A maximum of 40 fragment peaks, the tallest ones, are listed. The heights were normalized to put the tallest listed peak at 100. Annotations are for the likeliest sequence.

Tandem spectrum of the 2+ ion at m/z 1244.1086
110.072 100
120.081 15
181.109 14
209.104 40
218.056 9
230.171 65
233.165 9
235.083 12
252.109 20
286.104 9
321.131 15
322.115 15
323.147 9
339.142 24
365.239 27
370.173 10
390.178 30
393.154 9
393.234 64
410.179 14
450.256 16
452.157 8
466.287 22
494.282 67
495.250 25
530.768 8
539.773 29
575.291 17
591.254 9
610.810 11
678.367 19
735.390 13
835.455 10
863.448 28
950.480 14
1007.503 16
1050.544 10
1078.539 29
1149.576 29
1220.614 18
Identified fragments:
390.178 → y3+
591.254 → y5+
393.234 → b1+
494.282 → b2+
678.367 → b4+
735.390 → b5+
863.448 → b6+
950.480 → b7+
1007.503 → b8+
1078.539 → b9+
1149.576 → b10+
1220.614 → b11+
365.239 → a1+
466.287 → a2+
835.455 → a6+
1050.544 → a9+
181.109 → internal HA-CO
209.104 → internal HA
252.109 → internal NH
321.131 → internal SNH-H2O
323.147 → internal NHA
339.142 → internal SNH
370.173 → internal PSGQ
410.179 → internal SNHA
110.072 → imm. H
120.081 → imm. F
230.171 → intact tag
Peptide candidates:
#1 [TMT6plex]-YTPSGQSGAAASESLFISNHAY (99%)
Modified residues: a TMT 6/10/11-plex tag on the N-terminus
Mass error: +4.4 ppm
Intensity explained: 81%
Protein: Fructose-bisphosphate aldolase A (Aldoa, P05064)
Organism: Mus musculus
Neutral mass: 2486.203 Da

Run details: Sample: Mus musculus. Gastrocnemius or tibialis anterior lysed in SDC, trypsin digested, TMT 10-plex labeled, high-pH fractionated into 12 fractions; nanoLC (EASY-nLC 1000, C18, 90 min gradient) on Q Exactive HF, HCD. Recorded for this sample: material: skeletal muscle. Proteins were subjected to digestion with trypsin. Instrument of acquisition: Q Exactive HF.